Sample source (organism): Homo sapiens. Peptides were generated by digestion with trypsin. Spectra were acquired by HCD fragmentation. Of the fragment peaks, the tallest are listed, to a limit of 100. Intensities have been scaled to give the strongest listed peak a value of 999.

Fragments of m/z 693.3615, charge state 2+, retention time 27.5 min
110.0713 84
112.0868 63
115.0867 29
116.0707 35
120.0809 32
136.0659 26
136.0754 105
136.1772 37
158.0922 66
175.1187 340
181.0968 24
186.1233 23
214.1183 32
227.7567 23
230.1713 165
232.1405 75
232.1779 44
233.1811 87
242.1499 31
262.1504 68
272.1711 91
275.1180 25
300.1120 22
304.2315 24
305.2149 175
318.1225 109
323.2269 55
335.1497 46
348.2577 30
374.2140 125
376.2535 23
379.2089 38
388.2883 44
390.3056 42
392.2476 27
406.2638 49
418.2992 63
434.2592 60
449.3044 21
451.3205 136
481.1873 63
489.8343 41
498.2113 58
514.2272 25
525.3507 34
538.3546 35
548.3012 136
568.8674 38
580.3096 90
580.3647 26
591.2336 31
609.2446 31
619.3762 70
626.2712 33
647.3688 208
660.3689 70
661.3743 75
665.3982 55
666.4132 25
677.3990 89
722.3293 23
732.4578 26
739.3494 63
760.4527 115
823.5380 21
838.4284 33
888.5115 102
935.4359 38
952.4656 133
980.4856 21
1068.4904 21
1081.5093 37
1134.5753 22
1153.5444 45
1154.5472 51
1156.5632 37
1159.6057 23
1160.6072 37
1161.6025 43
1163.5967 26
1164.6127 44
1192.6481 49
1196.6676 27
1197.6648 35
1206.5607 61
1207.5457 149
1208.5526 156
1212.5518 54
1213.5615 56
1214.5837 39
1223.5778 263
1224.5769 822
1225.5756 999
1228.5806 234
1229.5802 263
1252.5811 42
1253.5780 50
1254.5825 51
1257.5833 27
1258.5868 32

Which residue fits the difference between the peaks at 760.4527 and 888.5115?
Taking the difference yields 128.0588, in agreement with glutamine (Q), residue mass 128.0586.

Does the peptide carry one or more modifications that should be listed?
Affirmative: a TMTpro tag on the N-terminus and carbamidomethylation on C7.

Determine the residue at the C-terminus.
R, arginine.

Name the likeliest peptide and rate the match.
1. (+304.21)-ENVLQYC(+57.02)R	0.99

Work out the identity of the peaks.
112.0868 (imm(R-NH3)), 136.0754 (imm(Y)), 158.0922 (y1-NH3), 175.1187 (y1), 305.2149 (intact tag), 318.1225 (y2-NH3), 335.1497 (y2), 406.2638 (a1), 434.2592 (b1), 481.1873 (y3-NH3), 498.2113 (y3), 548.3012 (b2), 609.2446 (y4-NH3), 619.3762 (a3), 626.2712 (y4), 647.3688 (b3), 722.3293 (y5-NH3), 732.4578 (a4), 739.3494 (y5), 760.4527 (b4), 838.4284 (y6), 888.5115 (b5), 935.4359 (y7-NH3), 952.4656 (y7)

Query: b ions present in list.
b1, b2, b3, b4 and b5.

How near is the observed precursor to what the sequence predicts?
With a calculated m/z of 693.3620, the error comes to -0.7 ppm.